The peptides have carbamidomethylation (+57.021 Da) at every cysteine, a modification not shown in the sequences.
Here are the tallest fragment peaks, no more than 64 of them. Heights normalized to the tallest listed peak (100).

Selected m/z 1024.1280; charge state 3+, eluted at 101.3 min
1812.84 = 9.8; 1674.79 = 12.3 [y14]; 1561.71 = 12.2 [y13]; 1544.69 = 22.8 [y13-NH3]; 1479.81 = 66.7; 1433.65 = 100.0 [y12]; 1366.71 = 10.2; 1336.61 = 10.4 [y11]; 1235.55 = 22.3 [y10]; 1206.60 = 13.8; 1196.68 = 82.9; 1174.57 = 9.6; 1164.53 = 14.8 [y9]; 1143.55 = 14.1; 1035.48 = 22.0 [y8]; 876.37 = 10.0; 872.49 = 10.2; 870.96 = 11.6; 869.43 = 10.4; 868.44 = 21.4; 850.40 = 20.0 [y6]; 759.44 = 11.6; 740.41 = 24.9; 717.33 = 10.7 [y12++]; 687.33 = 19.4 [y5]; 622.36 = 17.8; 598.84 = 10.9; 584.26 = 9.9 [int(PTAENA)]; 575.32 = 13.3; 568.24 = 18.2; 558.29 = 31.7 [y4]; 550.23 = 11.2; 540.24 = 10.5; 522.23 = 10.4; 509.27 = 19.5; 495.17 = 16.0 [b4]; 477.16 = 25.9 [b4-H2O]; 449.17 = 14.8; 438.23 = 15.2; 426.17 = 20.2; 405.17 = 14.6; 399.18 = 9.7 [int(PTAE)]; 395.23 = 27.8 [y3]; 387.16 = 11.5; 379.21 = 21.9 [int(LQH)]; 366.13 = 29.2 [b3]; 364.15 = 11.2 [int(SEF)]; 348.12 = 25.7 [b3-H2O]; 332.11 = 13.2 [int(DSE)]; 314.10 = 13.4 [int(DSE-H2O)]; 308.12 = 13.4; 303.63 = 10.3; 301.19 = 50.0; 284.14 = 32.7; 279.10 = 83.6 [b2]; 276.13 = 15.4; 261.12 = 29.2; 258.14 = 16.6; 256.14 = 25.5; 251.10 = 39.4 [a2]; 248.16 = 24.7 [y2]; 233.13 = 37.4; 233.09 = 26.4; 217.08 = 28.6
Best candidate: YDSEFQTM[+15.9949]LQHLQPTAENAYEYFTK
Probability: 99%
Modifications: oxidation on M8
Cleavages seen: 15 of 24
Protein match: Bcl-2 homologous antagonist/killer (BAK1, Q16611)
Measured neutral mass: 3069.362 Da
Residues whose order the peaks leave open: Y1-D2, F5-H11, N18-A19, T24-K25
Probable second peptide in the scan: YGSPYPWPLNHILAYQK/2 at m/z 1024.02, with b3 at 308.12; b4 at 405.17; y3 at 438.23; y4 at 509.27; b5 at 568.24; y5 at 622.36; y7 at 872.49; y10 at 1196.68; y12 at 1479.81

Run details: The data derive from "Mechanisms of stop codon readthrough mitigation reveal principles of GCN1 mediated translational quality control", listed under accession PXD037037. Organisms in this study: Caenorhabditis elegans and Homo sapiens. The peptides result from digestion with trypsin. Spectra from Q Exactive HF, fragmentation method HCD.